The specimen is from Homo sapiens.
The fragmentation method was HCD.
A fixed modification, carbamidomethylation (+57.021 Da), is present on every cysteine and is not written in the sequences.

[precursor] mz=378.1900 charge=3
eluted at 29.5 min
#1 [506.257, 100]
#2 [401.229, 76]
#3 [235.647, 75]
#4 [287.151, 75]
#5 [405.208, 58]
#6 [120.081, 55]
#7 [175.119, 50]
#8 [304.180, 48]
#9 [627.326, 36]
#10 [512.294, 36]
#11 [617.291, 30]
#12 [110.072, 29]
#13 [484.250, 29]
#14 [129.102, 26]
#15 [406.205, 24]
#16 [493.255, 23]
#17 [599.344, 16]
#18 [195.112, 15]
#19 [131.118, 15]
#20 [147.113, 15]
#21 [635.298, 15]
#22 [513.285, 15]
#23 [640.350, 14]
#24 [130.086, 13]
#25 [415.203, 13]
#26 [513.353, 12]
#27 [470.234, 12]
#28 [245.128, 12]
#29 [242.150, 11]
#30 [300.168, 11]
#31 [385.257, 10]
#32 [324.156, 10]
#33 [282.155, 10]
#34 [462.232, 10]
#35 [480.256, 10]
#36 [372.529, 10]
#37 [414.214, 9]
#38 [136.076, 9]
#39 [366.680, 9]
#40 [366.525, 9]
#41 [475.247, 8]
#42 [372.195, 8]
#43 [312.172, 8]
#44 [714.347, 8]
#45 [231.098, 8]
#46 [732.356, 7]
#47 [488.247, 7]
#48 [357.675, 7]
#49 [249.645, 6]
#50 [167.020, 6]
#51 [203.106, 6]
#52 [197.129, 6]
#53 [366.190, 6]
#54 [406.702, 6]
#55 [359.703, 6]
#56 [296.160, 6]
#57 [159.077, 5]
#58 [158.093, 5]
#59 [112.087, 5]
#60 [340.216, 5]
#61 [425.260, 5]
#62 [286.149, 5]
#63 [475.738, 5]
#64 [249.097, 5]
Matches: {"FRPPEM(ox)PDK": 0.90}
Cleavages seen: 5 of 8
Residues whose order the peaks leave open: F1-R2, M6-D8
What each peak is: 147.113 y1; 304.180 b2; 401.229 b3; 249.645 b4++; 627.326 b5; 129.102 y1-H2O; 130.086 y1-NH3; 287.151 b2-NH3; 324.156 int. PPE; 480.256 int. RPPE; 112.087 imm. R-NH3; 120.081 imm. F